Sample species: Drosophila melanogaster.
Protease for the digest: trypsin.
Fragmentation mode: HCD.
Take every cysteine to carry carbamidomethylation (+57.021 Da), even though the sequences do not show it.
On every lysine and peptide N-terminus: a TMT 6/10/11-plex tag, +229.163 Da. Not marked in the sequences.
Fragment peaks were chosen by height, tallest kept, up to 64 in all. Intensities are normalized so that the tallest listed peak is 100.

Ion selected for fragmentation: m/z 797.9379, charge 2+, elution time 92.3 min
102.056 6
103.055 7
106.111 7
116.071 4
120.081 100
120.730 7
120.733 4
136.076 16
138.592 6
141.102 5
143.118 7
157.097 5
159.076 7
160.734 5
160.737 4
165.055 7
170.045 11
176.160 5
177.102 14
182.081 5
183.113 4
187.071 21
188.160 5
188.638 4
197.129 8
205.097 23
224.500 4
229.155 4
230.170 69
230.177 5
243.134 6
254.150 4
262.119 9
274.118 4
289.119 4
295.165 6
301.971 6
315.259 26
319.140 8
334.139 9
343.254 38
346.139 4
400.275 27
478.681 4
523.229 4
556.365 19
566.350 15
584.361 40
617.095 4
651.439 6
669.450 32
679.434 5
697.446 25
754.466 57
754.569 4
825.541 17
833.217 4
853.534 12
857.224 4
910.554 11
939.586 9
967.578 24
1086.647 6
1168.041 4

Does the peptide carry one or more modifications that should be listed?
None.

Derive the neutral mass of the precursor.
Neutral mass: 1593.861 Da; formula: (m/z − 1.00728) × 2.

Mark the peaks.
102.056 = immonium E, 120.081 = immonium F, 136.076 = immonium Y, 157.097 = int GV, 159.076 = int GE-28, 177.102 = int GF-28, 182.081 = y_1, 187.071 = int GE, 205.097 = int GF, 230.170 = intact tag, 243.134 = int EI, 262.119 = int GGF, 295.165 = y_2, 315.259 = a_1, 319.140 = int GGFG, 334.139 = int FGE, 343.254 = b_1, 400.275 = b_2, 556.365 = a_4, 566.350 = b_4-18, 584.361 = b_4, 669.450 = a_5, 679.434 = b_5-18, 697.446 = b_5, 754.466 = b_6, 825.541 = a_7, 853.534 = b_7, 910.554 = b_8, 939.586 = a_9, 967.578 = b_9

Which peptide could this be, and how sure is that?
IGPSIGVGGFGEIY
Chance of being right: 0.99
Not ruled out: none in contention

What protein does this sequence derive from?
Nucleosomal histone kinase 1 (ball, Q7KRY6), residues 49 to 62.